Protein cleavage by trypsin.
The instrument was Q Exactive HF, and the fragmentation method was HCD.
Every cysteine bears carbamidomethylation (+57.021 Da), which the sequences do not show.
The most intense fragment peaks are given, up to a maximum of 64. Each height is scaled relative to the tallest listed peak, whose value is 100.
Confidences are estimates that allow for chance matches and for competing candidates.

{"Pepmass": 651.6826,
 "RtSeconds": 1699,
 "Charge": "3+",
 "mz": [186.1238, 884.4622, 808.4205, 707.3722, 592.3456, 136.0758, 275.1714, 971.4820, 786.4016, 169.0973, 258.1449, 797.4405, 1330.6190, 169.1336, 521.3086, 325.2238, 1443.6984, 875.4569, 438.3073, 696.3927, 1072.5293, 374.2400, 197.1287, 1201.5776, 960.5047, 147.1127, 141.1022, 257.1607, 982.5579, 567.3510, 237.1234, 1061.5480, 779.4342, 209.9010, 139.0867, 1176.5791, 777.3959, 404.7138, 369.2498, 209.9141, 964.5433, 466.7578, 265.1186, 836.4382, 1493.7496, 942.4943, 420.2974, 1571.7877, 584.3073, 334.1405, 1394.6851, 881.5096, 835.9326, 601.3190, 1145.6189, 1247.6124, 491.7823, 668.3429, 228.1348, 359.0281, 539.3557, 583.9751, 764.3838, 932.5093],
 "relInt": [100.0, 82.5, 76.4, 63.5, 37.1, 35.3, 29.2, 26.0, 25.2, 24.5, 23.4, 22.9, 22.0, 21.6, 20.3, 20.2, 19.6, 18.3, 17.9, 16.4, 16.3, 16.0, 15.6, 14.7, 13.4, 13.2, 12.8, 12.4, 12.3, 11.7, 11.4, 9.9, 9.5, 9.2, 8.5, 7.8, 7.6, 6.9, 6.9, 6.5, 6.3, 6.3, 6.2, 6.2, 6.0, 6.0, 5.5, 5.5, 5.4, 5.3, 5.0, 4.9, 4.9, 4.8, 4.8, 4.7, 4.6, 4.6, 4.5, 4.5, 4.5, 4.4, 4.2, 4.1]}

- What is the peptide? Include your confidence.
  GKPVKLEETYTN[Deamidated]AFVQK
Assignment confidence: 0.99

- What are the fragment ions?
  b(2) = 186.1238, y(15) 2+ = 884.4622, y(7) = 808.4205, y(6) = 707.3722, y(5) = 592.3456, imm. Y = 136.0758, y(2) = 275.1714, y(8) = 971.4820, y(13) 2+ = 786.4016, b(2)-NH3 = 169.0973, y(2)-NH3 = 258.1449, y(11) = 1330.6190, PV-CO internal = 169.1336, y(4) = 521.3086, KPV internal = 325.2238, y(12) = 1443.6984, y(15)-H2O 2+ = 875.4569, PVKL internal = 438.3073, PVKLEE internal = 696.3927, y(9) = 1072.5293, y(3) = 374.2400, PV internal = 197.1287, y(10) = 1201.5776, y(1) = 147.1127, y(2)-H2O = 257.1607, b(9) = 982.5579, PVKLE internal = 567.3510, TY-CO internal = 237.1234, y(13)-H2O 2+ = 777.3959, y(7) 2+ = 404.7138, b(9)-H2O = 964.5433, TY internal = 265.1186, y(14) 2+ isotope = 836.4382, y(13) = 1571.7877, N[Deamidated]AF internal = 334.1405, b(8) = 881.5096, y(14) 2+ = 835.9326, b(10) = 1145.6189, b(9) 2+ = 491.7823, VQ internal = 228.1348

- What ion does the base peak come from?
  mz=186.1238; ion=b(2); description=the first 2 residues (GK), charge 1+